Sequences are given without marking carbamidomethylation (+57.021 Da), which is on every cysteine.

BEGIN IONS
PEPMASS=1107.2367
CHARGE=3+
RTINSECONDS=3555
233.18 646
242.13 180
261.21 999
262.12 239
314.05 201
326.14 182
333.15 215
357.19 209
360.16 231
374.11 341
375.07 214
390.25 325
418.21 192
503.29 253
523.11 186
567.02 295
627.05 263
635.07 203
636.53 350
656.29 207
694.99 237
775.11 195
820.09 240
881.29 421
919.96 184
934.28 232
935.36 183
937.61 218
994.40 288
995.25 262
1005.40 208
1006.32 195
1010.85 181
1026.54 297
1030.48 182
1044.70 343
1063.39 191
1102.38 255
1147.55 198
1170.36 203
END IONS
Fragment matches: 261.21 = b2, 233.18 = a2, 881.29 = b18^2, 374.11 = b3, 390.25 = y3, 994.40 = b20^2, 503.29 = y4, 934.28 = y8, 937.61 = b19^2, 333.15 = y2
Leading candidate: IFLAGDAAHIHFPAGGQGLNVGLQDAMNLGWK isolated at M+1
Confidence: uncertain, 50%
Lower-ranked matches: IFLAGDAAHIHFPAGGQGLNVGLQDAMN[Deamidated]LGWK (outside chance, 30%)
Measured neutral mass: 3318.688 Da (M+1 peak)

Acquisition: Sample source (organism): Bacillus subtilis subsp. subtilis NCIB 3610 = ATCC 6051 = DSM 10. Sample details: strain: NCIB 3610; material: pellicle biofilm cells; time: 28 h. enzyme=trypsin. Fragmentation = HCD. Fragment tolerance: 0.5 m/z.